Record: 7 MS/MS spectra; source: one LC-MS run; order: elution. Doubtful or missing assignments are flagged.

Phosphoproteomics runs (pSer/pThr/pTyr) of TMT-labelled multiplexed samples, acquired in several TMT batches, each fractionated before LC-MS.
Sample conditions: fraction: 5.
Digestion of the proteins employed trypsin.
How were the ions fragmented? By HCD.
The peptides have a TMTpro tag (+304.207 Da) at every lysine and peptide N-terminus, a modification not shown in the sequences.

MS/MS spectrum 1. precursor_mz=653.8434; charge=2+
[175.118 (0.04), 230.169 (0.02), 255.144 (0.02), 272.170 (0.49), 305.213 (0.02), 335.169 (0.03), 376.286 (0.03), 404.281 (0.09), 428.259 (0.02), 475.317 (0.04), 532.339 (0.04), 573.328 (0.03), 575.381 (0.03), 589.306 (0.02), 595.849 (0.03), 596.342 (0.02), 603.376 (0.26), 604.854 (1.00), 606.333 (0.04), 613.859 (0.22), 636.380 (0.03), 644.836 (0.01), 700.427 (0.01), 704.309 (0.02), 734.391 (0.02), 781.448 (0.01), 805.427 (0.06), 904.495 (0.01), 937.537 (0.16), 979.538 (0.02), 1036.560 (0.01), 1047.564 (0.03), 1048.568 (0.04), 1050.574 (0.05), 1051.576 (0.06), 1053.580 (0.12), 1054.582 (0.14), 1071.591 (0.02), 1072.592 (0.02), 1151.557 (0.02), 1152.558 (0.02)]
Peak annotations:
175.118 y1 +R
272.170 y2 +P
704.309 y6
404.281 b1 +V
475.317 b2 +A
532.339 b3 +G
603.376 b4 +A
700.427 b5 +P
255.144 y2-17
606.333 y6-98
734.391 y8-98
805.427 y9-98
937.537 b8-98
376.286 a1
575.381 a4
604.854 p-98(2+)
644.836 p-18(2+)
305.213 tag ion
Possible peptides:
1) VAGAPPGT[+79.9663]PR 99%
Backbone bonds with an ion: 7 of 9
Observed mass: 1305.672 Da

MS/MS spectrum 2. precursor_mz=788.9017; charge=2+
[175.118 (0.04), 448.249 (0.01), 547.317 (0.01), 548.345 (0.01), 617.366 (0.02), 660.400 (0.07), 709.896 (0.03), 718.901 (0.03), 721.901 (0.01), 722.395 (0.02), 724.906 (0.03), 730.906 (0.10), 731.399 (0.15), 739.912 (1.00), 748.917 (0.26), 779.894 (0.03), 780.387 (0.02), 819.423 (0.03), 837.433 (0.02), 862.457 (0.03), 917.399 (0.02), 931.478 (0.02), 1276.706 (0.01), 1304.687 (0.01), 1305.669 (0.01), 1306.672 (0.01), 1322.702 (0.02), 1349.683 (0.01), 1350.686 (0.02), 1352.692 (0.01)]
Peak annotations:
175.118 y1 +R
448.249 y4 +SSV
547.317 y5 +V
660.400 y6 +I
862.457 y8 +SD
548.345 b2 +SR
917.399 b5 +S[+79.9663]SD
931.478 y9-98
617.366 b3-98
819.423 b5-98
739.912 p-98(2+)
779.894 p-18(2+)
780.387 p-17(2+)
Possible peptides:
1) SRS[+79.9663]SDIVSSVR 95%
Backbone bonds with an ion: 6 of 10
Observed mass: 1575.789 Da

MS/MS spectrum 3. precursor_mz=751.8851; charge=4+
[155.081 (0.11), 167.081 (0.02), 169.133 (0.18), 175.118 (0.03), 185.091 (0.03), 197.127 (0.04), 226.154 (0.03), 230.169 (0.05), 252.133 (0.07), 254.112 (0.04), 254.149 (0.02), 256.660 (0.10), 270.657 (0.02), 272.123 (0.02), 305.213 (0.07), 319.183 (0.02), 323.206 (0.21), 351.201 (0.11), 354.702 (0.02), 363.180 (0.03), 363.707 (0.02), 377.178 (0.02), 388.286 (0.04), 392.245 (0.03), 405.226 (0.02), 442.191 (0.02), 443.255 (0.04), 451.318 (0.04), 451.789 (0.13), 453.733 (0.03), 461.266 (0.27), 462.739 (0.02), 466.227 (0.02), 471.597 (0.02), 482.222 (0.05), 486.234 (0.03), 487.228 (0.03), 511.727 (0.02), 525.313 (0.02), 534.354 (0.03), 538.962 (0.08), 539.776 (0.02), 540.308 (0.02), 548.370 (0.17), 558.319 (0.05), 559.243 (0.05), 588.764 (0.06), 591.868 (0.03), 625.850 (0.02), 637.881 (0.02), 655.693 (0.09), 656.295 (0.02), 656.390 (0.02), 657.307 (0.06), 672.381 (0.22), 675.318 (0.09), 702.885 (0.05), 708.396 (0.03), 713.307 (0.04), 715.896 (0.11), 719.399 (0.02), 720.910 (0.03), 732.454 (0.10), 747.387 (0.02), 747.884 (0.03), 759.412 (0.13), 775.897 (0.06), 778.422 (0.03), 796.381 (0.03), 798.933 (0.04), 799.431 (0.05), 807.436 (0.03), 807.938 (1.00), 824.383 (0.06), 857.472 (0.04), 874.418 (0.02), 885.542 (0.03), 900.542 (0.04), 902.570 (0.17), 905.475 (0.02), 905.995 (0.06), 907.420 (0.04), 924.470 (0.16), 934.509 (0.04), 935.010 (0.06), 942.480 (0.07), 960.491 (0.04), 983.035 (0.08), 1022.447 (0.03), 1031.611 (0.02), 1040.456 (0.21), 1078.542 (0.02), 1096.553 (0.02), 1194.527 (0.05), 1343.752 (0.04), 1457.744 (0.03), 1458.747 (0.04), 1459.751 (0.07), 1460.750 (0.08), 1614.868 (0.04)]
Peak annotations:
175.118 y1 +R
902.570 y5
451.789 y5(2+)
1031.611 y6 +E
1343.752 y9 +PSQ
672.381 y9(2+)
715.896 y10(2+) +S
759.412 y11(2+) +S
1614.868 y12 +P
807.938 y12(2+)
538.962 y12(3+)
857.472 y13(2+) +V
905.995 y14(2+) +P
934.509 y15(2+) +G
983.035 y16(2+) +P
655.693 y16(3+)
392.245 b1 +S
559.243 b2 +S[+79.9663]
656.295 b3 +P
824.383 b5 +PA
1040.456 b7 +TD
1194.527 b9 +PG
885.542 y5-17
798.933 y12-18(2+)
799.431 y12-17(2+)
461.266 b2-98
558.319 b3-98
907.420 b6-18
942.480 b7-98
1022.447 b7-18
1096.553 b9-98
747.387 p-18(4+)
155.081 int(PG)
167.081 int(PS-18)
169.133 int(PV-28)
185.091 int(PS)
197.127 int(PV)
252.133 int(PGP)
254.112 int(PSS-18)
254.149 int(GPV)
272.123 int(PSS)
351.201 int(PGPV)
442.191 int(PSQE)
482.222 int(PPATD)
534.354 int(TK)
305.213 tag ion
935.010 y15(2+) 13C
Possible peptides:
1) SS[+79.9663]PPATDPGPVPSSPSQEPPTKR 95%
Backbone bonds with an ion: 15 of 22
Observed mass: 3003.511 Da

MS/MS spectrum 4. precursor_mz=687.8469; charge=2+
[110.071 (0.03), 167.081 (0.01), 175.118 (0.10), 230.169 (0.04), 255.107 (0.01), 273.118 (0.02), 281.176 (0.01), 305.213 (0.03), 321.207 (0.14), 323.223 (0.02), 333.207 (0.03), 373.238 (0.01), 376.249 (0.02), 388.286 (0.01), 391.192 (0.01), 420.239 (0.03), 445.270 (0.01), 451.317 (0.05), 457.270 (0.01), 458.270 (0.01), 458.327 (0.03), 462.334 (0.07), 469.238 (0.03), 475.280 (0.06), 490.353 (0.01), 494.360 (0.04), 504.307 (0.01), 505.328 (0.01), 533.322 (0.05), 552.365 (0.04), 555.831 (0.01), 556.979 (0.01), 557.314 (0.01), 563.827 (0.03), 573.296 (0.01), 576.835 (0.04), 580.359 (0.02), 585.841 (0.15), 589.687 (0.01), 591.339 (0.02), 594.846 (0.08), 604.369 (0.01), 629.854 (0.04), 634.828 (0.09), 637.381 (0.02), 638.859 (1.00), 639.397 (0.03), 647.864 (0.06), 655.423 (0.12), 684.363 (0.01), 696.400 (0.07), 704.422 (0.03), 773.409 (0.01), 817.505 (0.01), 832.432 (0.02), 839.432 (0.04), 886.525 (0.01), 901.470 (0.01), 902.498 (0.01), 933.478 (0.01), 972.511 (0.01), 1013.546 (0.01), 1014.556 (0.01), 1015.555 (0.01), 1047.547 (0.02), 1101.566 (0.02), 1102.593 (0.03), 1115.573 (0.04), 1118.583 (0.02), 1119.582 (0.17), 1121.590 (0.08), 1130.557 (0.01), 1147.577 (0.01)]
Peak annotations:
175.118 y1 +R
391.192 y3 +TD
376.249 b1 +A
504.307 b2 +Q
591.339 b3 +S
704.422 b4 +L
817.505 b5 +L
273.118 y2-17
573.296 y5-98
773.409 y7-98
901.470 y8-98
886.525 b6-98
1102.593 b8-98
638.859 p-98(2+)
305.213 tag ion
Possible peptides:
1) AQSLLS[+79.9663]TDR 85%
2) something unlisted 15%
Backbone bonds with an ion: 7 of 8
Observed mass: 1373.679 Da

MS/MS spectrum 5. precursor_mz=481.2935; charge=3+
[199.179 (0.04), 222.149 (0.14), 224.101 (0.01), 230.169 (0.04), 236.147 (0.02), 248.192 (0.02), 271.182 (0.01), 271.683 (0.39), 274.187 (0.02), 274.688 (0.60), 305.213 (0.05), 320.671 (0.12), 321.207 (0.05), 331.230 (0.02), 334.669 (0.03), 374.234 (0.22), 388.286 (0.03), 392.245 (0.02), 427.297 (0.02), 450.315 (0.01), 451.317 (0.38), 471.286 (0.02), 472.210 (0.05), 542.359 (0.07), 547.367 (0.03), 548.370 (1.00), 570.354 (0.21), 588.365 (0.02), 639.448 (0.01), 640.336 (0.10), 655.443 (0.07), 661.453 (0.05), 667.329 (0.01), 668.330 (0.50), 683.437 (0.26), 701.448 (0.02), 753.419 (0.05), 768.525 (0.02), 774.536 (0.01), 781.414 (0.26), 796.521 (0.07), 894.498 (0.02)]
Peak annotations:
451.317 y1 +K
548.370 y2 +P
274.688 y2(2+)
661.453 y3 +L
331.230 y3(2+)
774.536 y4 +L
472.210 b1 +S[+79.9663]
668.330 b3 +PV
781.414 b4 +L
894.498 b5 +L
471.286 b2-98
570.354 b3-98
683.437 b4-98
796.521 b5-98
640.336 a3
753.419 a4
305.213 tag ion
Possible peptides:
1) S[+79.9663]PVLLPK 98%
Backbone bonds with an ion: 5 of 6
Observed mass: 1440.859 Da

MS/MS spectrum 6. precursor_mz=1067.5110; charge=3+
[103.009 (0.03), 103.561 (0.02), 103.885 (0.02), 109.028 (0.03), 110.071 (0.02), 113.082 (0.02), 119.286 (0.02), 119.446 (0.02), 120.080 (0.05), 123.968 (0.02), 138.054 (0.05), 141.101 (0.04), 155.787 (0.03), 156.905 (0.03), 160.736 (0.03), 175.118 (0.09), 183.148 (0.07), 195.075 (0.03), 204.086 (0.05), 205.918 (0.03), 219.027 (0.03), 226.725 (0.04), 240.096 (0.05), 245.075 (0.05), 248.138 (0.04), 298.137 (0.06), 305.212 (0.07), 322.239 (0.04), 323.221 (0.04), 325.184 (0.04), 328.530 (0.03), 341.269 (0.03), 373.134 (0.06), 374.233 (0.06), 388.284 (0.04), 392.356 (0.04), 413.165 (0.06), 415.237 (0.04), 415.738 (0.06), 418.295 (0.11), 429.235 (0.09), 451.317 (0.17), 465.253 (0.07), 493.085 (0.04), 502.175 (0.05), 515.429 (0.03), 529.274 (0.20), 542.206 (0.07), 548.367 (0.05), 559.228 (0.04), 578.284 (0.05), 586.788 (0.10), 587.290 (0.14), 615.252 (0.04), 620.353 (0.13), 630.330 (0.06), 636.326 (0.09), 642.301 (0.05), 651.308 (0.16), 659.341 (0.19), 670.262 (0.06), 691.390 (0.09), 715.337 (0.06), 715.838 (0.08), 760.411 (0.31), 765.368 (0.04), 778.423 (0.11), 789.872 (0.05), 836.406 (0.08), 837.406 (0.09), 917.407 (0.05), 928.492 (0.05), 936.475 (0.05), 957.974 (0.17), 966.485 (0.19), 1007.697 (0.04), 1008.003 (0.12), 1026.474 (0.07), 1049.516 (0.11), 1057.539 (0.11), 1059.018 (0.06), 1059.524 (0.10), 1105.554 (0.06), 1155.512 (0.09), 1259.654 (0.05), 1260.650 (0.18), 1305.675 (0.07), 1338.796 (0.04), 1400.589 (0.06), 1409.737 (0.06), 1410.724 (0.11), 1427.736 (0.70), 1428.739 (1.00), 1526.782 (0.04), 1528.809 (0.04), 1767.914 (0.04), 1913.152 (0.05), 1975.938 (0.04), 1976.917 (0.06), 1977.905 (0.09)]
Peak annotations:
175.118 y1 +R
636.326 y6
765.368 y7 +E
836.406 y8 +A
1049.516 y10 +NV
1259.654 y12 +PL
630.330 y12(2+)
1427.736 y14 +PA
418.295 b1 +L
620.353 b3 +SD
691.390 b4 +A
1026.474 b7 +S[+79.9663]PA
1155.512 b8 +E
1409.737 y14-18
1410.724 y14-17
760.411 b5-98
928.492 b7-98
1057.539 b8-98
298.137 int(PAE)
325.184 int(PLN)
373.134 int(DEQ)
413.165 int(PAED)
502.175 int(EDEQ)
542.206 int(PAEDE)
670.262 int(PAEDEQ)
120.080 imm(F)
305.212 tag ion
1428.739 y14 13C
Possible peptides:
1) LSDAS[+79.9663]PAEDEQFVPAPLNVAETSSSVR 99%
Backbone bonds with an ion: 12 of 26
Observed mass: 3199.511 Da

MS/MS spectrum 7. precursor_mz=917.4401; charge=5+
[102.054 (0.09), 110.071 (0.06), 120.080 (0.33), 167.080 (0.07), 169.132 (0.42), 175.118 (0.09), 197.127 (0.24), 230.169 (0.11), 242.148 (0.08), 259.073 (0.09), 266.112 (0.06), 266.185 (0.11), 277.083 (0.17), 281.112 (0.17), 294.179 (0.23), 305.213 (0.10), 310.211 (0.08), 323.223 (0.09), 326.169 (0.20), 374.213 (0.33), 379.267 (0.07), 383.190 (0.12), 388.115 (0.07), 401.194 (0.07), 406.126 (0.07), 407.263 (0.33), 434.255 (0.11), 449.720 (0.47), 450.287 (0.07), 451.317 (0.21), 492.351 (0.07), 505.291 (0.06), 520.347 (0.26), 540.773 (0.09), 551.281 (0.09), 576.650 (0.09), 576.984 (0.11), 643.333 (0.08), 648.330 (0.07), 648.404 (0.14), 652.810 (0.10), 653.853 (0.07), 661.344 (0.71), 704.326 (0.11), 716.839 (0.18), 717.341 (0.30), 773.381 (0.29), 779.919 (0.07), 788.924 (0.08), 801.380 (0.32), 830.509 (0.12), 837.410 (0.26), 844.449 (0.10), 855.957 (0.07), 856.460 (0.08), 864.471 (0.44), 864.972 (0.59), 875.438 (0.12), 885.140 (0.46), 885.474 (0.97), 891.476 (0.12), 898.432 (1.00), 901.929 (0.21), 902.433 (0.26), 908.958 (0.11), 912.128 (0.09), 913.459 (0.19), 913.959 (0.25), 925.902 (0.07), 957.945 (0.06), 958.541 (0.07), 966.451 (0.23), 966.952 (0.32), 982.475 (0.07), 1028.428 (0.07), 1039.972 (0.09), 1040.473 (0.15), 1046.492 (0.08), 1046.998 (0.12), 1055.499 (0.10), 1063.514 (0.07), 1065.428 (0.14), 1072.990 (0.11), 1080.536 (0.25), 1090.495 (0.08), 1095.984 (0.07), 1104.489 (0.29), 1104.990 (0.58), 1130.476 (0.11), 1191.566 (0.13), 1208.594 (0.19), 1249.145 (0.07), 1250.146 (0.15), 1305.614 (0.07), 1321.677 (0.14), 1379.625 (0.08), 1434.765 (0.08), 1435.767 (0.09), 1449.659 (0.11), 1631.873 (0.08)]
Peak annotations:
175.118 y1 +R
374.213 y4 +AGA
704.326 y7 +NTD
801.380 y8 +P
401.194 y8(2+)
898.432 y9 +P
449.720 y9(2+)
1065.428 y10 +S[+79.9663]
913.459 y17(2+)
434.255 b1 +E
505.291 b2 +A
652.810 b9(2+)
716.839 b10(2+) +Q
773.381 b11(2+) +L
837.410 b12(2+) +Q
901.929 b13(2+) +E
966.451 b14(2+) +E
1039.972 b15(2+) +M[+15.9949]
1104.489 b16(2+) +E
1379.625 b22(2+)
1080.536 y11-98
540.773 y11-98(2+)
1208.594 y12-98
1321.677 y13-98
1434.765 y14-98
864.471 y17-98(2+)
661.344 b4-98
957.945 b14-17(2+)
1055.499 b16-98(2+)
1095.984 b16-17(2+)
294.179 int(PPV)
310.211 int(PVL)
326.169 int(EPV)
383.190 int(PVEG)
388.115 int(EEM[+15.9949]-18)
406.126 int(EEM[+15.9949])
407.263 int(PPVL)
520.347 int(PPVLI)
551.281 int(PVEGPA)
648.404 int(PPVLIQ)
102.054 imm(E)
110.071 imm(H)
305.213 tag ion
717.341 b10(2+) 13C
864.972 y17-98(2+) 13C
902.433 b13(2+) 13C
913.959 y17(2+) 13C
966.952 b14(2+) 13C
1040.473 b15(2+) 13C
1104.990 b16(2+) 13C
1435.767 y14-98 13C
Possible peptides:
1) EASS[+79.9663]PPTHIQLQEEM[+15.9949]EPVEGPAPPVLIQLS[+79.9663]PPNTDAGAR 70%
2) EAS[+79.9663]SPPTHIQLQEEM[+15.9949]EPVEGPAPPVLIQLS[+79.9663]PPNTDAGAR 30%
Observed mass: 4582.164 Da